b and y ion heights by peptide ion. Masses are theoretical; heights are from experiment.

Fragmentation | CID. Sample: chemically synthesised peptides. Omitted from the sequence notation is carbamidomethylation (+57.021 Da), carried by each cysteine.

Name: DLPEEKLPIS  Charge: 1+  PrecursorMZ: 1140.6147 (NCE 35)
326.171 [1] <b3>
429.271 [1] <y4>
455.214 [1] <b4>
557.366 [2] <y5>
584.256 [8] <b5>
686.408 [2] <y6>
712.351 [10] <b6>
815.451 [1] <y7>
825.435 [100] <b7>
912.504 [9] <y8>
922.488 [3] <b8>
1025.588 [14] <y9>
1035.572 [20] <b9>

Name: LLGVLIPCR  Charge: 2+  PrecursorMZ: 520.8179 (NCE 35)
175.119 [1] <y1>
227.175 [16] <b2>
284.197 [9] <b3>
329.689 [1] <y5²⁺>
335.150 [1] <y2>
379.223 [1] <y6²⁺>
383.265 [41] <b4>
407.734 [3] <y7²⁺>
432.202 [81] <y3>
464.276 [2] <y8²⁺>
496.349 [41] <b5>
545.286 [49] <y4>
609.433 [63] <b6>
658.370 [100] <y5>
706.486 [1] <b7>
757.439 [4] <y6>
814.460 [47] <y7>
866.517 [1] <b8>
927.544 [1] <y8>

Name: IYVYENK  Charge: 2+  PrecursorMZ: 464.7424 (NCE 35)
147.113 [1] <y1>
261.156 [3] <y2>
277.134 [40] <y4²⁺>
277.155 [40] <b2>
326.669 [1] <y5²⁺>
376.223 [9] <b3>
390.198 [2] <y3>
408.200 [1] <y6²⁺>
539.286 [1] <b4>
553.262 [22] <y4>
652.330 [100] <y5>
668.329 [2] <b5>
782.372 [1] <b6>
815.393 [9] <y6>

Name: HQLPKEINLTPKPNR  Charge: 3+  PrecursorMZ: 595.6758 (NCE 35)
175.119 [2] <y1>
190.108 [1] <b3²⁺>
257.658 [1] <y4²⁺>
266.125 [19] <b2>
289.162 [1] <y2>
306.185 [5] <y5²⁺>
356.709 [3] <y6²⁺>
367.203 [1] <b6²⁺>
379.209 [18] <b3>
386.215 [11] <y3>
413.251 [2] <y7²⁺>
423.745 [5] <b7²⁺>
470.272 [3] <y8²⁺>
476.262 [2] <b4>
480.767 [4] <b8²⁺>
514.310 [10] <y4>
526.814 [10] <y9²⁺>
537.309 [10] <b9²⁺>
587.833 [26] <b10²⁺>
591.336 [1] <y10²⁺>
604.357 [2] <b5>
611.362 [63] <y5>
655.383 [6] <y11²⁺>
700.406 [5] <b12²⁺>
703.909 [81] <y12²⁺>
712.410 [20] <y6>
733.399 [4] <b6>
760.451 [100] <y13²⁺>
805.954 [4] <b14²⁺>
824.481 [37] <y14²⁺>
825.494 [19] <y7>
846.483 [4] <b7>
939.537 [6] <y8>
960.526 [2] <b8>
1052.621 [2] <y9>
1073.610 [2] <b9>
1174.658 [3] <b10>
1181.664 [1] <y10>
1309.759 [1] <y11>
1406.811 [1] <y12>